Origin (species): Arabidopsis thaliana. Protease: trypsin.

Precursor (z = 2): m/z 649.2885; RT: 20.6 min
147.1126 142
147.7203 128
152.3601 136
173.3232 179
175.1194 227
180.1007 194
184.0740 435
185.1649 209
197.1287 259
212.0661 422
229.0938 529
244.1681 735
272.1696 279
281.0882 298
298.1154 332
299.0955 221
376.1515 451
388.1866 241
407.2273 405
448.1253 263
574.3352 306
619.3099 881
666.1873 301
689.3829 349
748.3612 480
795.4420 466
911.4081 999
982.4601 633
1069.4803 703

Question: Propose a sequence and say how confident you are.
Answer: NNSAYEPDYPK (prob. 0.99)

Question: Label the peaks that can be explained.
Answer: y1+ = 147.1126; y2+ = 244.1681; y3+ = 407.2273; y5+ = 619.3099; y6+ = 748.3612; y7+ = 911.4081; y8+ = 982.4601; y9+ = 1069.4803; b2+ = 229.0938; b2-NH3+ = 212.0661; b3-H2O+ = 298.1154; b3-NH3+ = 299.0955; PDY internal = 376.1515

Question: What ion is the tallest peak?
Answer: m/z 911.4081 is labelled y7+, which refers to the last 7 residues (YEPDYPK), charge 1+.